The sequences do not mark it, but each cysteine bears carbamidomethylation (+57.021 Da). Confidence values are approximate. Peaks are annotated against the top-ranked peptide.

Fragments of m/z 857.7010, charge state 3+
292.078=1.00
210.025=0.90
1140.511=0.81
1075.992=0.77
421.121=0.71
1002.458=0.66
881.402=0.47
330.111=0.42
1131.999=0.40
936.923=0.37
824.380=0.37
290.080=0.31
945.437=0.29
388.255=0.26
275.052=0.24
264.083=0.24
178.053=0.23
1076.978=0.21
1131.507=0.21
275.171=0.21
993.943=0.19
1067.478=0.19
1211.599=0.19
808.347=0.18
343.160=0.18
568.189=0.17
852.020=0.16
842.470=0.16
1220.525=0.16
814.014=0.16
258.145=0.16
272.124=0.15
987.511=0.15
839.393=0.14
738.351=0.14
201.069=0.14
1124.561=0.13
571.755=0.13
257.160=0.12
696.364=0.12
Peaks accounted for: y2 +QK at 275.171 | y3 +L at 388.255 | y8 at 987.511 | y9 +H at 1124.561 | y10 +S at 1211.599 | y14²⁺ at 824.380 | y15²⁺ +N at 881.402 | y16²⁺ +Q at 945.437 | y17²⁺ +N at 1002.458 | y18²⁺ +F at 1075.992 | y19²⁺ +E at 1140.511 | y20²⁺ +C at 1220.525 | b2 +MC at 292.078 | b3 +E at 421.121 | b4 +F at 568.189 | y2-H2O at 257.160 | y2-NH3 at 258.145 | y16-NH3²⁺ at 936.923 | y17-NH3²⁺ at 993.943 | y18-NH3²⁺ at 1067.478 | y19-H2O²⁺ at 1131.507 | y19-NH3²⁺ at 1131.999 | a2 at 264.083 | precursor-NH3³⁺ at 852.020 | int CE at 290.080
Proposed sequence: MCEFNQNGDTYSHNEENILQK
Posterior probability: 99%
Molecular formula: C106H159N31O40S2 | Theoretical neutral mass: 2570.0802 Da | Explained intensity: 71% | Backbone bonds with an ion: 12 of 20 | Order taken from the database: G8-Y11, N14-I18, Q20-K21

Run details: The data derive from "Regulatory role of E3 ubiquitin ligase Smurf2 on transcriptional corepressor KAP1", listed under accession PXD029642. The analysed material came from Homo sapiens. Sample conditions: strain: HEK293T; material: cells; genotype: FLAG-KAP1 overexpression. Cleaved with trypsin. MS2 spectra: HCD, acquired on Q Exactive.